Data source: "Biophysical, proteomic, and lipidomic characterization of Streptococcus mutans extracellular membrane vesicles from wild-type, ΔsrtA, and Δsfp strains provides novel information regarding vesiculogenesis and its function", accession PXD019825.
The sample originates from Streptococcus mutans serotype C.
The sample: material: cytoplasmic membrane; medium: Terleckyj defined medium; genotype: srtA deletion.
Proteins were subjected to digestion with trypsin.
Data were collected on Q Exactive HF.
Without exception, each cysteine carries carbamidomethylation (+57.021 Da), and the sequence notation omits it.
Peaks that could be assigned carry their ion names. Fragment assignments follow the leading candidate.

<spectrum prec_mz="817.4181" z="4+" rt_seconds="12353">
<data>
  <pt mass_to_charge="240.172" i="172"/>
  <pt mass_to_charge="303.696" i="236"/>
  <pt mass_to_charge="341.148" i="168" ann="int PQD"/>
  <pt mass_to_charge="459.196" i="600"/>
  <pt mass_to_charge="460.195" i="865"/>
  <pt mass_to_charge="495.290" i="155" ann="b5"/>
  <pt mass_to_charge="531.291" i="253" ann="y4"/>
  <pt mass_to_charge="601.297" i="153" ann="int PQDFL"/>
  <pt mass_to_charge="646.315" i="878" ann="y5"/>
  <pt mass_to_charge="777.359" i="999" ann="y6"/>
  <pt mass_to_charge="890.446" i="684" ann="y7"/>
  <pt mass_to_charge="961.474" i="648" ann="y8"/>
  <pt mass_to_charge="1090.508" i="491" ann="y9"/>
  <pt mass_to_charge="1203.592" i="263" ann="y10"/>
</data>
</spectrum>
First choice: NLPGIPQDFLSVFFTTSAQLEALMDELNR [fairly high]
Modified residues: none; Formula: C147H228N36O46S; Monoisotopic mass: 3265.6329 Da; Explained intensity: 71%; Bonds covered: 8 of 28; Taxon: Streptococcus mutans; Observed mass: 3265.643 Da; Stretches of unproven order: N1-I5, P6-Q19, E26-R29